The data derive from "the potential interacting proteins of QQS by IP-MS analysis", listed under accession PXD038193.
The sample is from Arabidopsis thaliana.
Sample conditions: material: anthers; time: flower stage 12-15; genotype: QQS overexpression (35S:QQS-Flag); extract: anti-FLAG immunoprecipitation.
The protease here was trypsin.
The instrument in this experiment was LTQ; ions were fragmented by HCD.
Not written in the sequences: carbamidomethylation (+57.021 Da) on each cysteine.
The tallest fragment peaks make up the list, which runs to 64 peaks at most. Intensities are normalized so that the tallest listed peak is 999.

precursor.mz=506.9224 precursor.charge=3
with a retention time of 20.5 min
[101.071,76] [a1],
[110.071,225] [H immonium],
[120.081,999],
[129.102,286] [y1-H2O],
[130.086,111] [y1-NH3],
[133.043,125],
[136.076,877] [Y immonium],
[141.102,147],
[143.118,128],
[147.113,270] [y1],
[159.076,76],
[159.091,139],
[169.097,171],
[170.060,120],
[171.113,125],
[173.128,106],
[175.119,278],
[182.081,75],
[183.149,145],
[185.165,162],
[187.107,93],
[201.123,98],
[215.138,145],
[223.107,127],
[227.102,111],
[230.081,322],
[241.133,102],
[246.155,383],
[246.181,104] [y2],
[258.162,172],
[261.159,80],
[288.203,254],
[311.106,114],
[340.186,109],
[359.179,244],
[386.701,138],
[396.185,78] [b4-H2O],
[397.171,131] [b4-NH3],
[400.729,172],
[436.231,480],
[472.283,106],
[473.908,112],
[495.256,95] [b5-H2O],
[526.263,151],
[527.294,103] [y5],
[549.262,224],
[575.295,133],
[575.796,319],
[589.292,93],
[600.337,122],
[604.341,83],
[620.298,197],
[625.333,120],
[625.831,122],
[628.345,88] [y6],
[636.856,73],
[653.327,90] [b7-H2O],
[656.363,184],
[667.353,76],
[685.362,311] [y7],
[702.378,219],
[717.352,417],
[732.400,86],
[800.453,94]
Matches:
- QGLDVASYGTGSHVK [very likely, 90%]
Modified residues: none; Mass error: -1.3 ppm; Neutral mass: 1517.745 Da